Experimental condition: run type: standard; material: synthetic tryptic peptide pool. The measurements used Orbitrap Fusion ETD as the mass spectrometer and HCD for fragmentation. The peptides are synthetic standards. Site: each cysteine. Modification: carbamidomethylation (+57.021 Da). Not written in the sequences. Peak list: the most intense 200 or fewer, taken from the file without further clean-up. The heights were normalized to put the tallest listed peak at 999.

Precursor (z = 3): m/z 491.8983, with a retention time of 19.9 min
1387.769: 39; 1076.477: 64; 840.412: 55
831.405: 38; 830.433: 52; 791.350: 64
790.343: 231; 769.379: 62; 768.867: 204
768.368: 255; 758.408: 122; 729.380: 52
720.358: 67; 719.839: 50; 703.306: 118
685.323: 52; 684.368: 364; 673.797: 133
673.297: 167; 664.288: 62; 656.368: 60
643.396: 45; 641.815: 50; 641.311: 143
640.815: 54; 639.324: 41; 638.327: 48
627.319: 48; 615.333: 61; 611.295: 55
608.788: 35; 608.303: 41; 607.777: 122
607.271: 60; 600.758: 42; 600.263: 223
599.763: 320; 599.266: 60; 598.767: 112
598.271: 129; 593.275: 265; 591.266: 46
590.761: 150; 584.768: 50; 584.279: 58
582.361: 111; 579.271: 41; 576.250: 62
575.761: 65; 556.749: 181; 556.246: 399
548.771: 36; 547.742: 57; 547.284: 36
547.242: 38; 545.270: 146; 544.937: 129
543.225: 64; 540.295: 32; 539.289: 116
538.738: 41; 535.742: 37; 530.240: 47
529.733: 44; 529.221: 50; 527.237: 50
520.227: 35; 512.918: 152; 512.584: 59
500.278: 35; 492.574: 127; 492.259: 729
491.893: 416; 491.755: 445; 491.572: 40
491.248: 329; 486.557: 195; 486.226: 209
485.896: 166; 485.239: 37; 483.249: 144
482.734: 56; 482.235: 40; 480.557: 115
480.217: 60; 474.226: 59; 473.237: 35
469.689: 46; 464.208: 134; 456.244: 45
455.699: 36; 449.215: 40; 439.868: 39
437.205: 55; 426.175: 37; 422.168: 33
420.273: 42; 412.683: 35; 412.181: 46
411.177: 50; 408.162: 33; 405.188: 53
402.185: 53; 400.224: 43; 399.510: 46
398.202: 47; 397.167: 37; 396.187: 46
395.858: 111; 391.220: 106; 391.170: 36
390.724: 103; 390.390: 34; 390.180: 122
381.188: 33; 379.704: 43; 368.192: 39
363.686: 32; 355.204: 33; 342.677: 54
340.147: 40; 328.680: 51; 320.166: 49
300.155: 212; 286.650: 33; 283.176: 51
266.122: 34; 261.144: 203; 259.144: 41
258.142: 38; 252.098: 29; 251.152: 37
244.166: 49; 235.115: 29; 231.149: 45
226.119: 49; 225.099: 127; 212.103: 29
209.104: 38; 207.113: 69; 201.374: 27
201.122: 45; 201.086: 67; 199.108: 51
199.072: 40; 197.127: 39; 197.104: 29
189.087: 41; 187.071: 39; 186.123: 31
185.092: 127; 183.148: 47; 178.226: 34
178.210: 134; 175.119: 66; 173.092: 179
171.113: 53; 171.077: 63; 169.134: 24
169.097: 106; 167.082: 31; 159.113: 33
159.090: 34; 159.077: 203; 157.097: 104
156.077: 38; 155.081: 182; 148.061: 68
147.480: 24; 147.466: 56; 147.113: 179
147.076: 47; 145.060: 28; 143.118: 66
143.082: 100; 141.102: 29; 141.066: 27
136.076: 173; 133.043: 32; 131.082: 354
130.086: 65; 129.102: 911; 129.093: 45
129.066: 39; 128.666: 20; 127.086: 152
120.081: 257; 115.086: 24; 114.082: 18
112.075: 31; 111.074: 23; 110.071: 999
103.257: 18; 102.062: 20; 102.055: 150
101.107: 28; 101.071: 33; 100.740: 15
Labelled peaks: 148.061 -> y1 +E, 261.144 -> y2 +L, 398.202 -> y3 +H, 485.239 -> y4 +S, 703.306 -> y6 +SM, 790.343 -> y7 +S, 464.208 -> y8²⁺ +H, 556.246 -> y10²⁺ +PS, 599.763 -> y11²⁺ +S, 673.297 -> y12²⁺ +F, 547.284 -> b5, 342.677 -> b6²⁺ +H, 1076.477 -> b10, 538.738 -> b10²⁺, 607.271 -> b11²⁺ +H, 598.271 -> y5-H2O, 547.242 -> y10-H2O²⁺, 590.761 -> y11-H2O²⁺, 664.288 -> y12-H2O²⁺, 259.144 -> b2-NH3, 840.412 -> b8-H2O, 529.733 -> b10-H2O²⁺, 530.240 -> b10-NH3²⁺, 101.107 -> a1, 485.896 -> parent-H2O³⁺, 486.226 -> parent-NH3³⁺, 491.893 -> parent³⁺, 102.055 -> Imm-E, 110.071 -> Imm-H, 120.081 -> Imm-F, 111.074 -> Imm-H iso1, 486.557 -> parent-NH3³⁺ iso1, 556.749 -> y10²⁺ iso1, 591.266 -> y11-H2O²⁺ iso1, 599.266 -> y5-H2O iso1, 600.263 -> y11²⁺ iso1, 600.758 -> y11²⁺ iso2, 673.797 -> y12²⁺ iso1, 791.350 -> y7 iso1
Top hit: KFSPSHSSMSHLE
Estimated probability: 0.99
Modifications: none
Molecular formula: C63H96N18O21S
Backbone bonds with an ion: 10 of 12
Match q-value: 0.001
Cleavage: one end was not made by the enzyme
Order not shown by the fragments: P4-S5, S8-M9